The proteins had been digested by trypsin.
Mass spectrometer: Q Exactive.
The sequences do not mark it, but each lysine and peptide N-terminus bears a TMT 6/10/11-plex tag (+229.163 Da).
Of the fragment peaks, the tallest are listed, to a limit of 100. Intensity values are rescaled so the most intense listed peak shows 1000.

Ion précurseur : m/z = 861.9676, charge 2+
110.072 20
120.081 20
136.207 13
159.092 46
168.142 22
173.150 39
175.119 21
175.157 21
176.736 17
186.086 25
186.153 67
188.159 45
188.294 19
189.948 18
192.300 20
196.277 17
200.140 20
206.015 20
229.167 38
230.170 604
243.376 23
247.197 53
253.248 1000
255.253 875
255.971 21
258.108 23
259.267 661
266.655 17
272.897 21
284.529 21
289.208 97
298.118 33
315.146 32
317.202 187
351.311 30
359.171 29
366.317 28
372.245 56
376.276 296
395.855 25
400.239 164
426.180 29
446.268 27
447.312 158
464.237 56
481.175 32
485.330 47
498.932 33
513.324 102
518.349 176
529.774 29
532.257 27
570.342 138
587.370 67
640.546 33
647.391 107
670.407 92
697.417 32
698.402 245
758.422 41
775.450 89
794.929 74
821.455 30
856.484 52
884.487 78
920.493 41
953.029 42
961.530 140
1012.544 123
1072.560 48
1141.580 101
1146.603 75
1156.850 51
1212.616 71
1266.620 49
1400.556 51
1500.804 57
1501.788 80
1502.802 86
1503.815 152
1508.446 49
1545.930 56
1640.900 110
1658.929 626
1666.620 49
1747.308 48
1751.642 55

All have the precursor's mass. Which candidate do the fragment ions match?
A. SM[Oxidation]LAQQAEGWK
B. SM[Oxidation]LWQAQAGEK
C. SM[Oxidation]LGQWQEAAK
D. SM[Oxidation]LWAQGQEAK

C fits best.

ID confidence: 99%
Labelled peaks:
mz,ion
159.092,imm(W)
230.170,intact tag
289.208,a1
317.202,b1
376.276,y1
400.239,b2-64
447.312,y2
464.237,b2
513.324,b3-64
518.349,y3
570.342,b4-64
647.391,y4
698.402,b5-64
758.422,y5-17
775.450,y5
884.487,b6-64
961.530,y6
1012.544,b7-64
1072.560,y7-17
1141.580,b8-64
1146.603,y8
1212.616,b9-64